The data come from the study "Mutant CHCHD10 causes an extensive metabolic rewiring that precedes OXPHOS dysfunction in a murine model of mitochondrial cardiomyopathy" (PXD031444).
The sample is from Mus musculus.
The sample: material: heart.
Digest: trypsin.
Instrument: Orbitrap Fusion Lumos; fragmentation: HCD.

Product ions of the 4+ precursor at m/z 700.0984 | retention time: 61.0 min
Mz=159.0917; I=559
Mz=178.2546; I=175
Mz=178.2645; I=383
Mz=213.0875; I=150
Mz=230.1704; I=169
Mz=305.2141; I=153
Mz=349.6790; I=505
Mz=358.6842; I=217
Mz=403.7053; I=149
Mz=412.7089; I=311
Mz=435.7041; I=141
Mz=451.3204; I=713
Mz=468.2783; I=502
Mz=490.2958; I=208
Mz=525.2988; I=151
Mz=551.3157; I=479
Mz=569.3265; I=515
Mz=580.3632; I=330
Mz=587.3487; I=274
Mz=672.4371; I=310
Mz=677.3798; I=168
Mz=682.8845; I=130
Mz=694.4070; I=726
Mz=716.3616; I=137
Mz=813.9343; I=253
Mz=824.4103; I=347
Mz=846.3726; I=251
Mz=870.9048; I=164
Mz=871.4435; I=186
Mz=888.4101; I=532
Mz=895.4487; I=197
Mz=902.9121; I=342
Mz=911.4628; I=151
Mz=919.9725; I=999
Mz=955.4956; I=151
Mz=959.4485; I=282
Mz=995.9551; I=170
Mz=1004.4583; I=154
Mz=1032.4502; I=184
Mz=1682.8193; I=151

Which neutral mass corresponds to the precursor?
Computed: 2796.364 Da. Method: (m/z − 1.00728) × 4.

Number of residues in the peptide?
18 amino acid residues.

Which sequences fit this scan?
1. (tmtpro)-YTM(ox)GDAPDFDRSQWLNEK(tmtpro)	99%

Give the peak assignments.
y12++: 919.9725
y3+: 694.4070
y1+: 451.3204
immonium W: 159.0917
b5+: 888.4101
b2+: 569.3265
b1+: 468.2783
b2-H2O+: 551.3157
b5-CH4SO+: 824.4103
b13++: 902.9121
y2+: 580.3632
b6+: 959.4485
y10++: 813.9343
b6-CH4SO+: 895.4487
y11++: 871.4435
b14++: 995.9551
y3-NH3+: 677.3798
intact tag: 305.2141
y13++: 955.4956
y12-NH3++: 911.4628
int. PD: 213.0875
b3+: 716.3616
y8++: 682.8845

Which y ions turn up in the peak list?
y1, y2, y3, y8, y10, y11, y12 and y13.

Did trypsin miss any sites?
The missed-cleavage count is 1, with no cut after R11.

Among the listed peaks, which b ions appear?
b1, b2, b3, b5, b6, b13 and b14.

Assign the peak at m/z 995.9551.
That's b14++ at m/z 995.9551, in other words the first 14 residues (YTMGDAPDFDRSQW), charge 2+.